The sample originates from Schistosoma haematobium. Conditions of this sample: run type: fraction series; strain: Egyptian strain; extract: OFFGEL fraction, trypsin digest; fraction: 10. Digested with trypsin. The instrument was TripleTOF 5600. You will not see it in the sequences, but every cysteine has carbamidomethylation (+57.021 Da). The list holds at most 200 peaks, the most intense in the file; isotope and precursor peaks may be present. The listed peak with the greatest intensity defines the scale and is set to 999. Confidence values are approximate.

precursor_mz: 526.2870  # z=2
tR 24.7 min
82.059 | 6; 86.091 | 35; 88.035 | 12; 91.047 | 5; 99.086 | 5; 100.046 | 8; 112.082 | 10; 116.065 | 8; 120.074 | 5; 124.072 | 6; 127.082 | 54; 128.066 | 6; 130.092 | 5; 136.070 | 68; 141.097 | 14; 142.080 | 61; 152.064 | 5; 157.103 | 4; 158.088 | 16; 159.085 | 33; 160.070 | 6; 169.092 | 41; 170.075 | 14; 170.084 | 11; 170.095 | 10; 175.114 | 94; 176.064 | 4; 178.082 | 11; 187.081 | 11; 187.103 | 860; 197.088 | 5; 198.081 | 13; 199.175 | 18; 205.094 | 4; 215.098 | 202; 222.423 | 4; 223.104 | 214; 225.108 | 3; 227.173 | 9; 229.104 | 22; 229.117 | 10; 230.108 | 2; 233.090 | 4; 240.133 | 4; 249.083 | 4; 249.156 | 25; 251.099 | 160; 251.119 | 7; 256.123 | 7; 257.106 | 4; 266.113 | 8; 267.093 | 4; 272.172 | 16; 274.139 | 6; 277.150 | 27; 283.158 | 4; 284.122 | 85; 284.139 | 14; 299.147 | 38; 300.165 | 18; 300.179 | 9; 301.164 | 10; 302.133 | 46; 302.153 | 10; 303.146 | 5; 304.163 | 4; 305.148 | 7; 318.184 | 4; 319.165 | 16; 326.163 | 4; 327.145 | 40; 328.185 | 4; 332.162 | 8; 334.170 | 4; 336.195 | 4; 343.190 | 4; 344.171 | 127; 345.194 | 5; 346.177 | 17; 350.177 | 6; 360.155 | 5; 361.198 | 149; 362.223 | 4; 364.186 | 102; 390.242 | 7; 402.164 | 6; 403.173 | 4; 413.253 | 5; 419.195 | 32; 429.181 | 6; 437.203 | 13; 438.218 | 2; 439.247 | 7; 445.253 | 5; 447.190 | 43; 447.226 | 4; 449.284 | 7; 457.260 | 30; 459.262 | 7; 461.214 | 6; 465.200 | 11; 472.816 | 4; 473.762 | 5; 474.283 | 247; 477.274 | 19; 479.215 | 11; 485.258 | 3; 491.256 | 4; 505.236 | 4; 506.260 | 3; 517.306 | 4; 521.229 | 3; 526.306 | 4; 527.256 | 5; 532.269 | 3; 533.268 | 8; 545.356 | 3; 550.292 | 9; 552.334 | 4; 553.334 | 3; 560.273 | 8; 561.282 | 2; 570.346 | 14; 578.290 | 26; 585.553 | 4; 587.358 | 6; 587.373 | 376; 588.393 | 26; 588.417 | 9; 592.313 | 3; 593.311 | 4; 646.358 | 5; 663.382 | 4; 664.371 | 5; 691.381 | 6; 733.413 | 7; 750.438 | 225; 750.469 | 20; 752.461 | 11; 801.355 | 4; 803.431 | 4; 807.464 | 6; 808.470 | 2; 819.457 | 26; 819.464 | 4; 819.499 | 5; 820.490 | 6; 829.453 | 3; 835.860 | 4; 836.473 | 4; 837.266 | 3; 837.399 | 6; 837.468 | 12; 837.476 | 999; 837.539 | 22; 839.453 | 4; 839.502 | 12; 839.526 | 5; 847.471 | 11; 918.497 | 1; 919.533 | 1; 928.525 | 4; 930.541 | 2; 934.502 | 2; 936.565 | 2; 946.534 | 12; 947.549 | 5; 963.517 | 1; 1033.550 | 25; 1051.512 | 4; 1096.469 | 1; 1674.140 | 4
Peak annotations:
| m/z | ion |
|---|---|
| 361.198 | y2 +WR |
| 474.283 | y3 +I |
| 587.373 | y4 +L |
| 750.438 | y5 +Y |
| 837.468 | y6 +S |
| 302.133 | b3 +DVS |
| 465.200 | b4 +Y |
| 578.290 | b5 +L |
| 691.381 | b6 +I |
| 343.190 | y2-H2O |
| 344.171 | y2-NH3 |
| 457.260 | y3-NH3 |
| 570.346 | y4-NH3 |
| 733.413 | y5-NH3 |
| 819.457 | y6-H2O |
| 284.122 | b3-H2O |
| 447.190 | b4-H2O |
| 560.273 | b5-H2O |
| 274.139 | a3 |
| 437.203 | a4 |
| 550.292 | a5 |
| 346.177 | SYL-H2O internal |
| 364.186 | SYL internal |
| 390.242 | YLI internal |
| 477.274 | SYLI internal |
Matches:
1) DVSYLIWR (99%)
Modified residues: none
Precursor error: +9.1 ppm
Organism: Schistosoma haematobium
Residues whose order the peaks leave open: D1-V2, W7-R8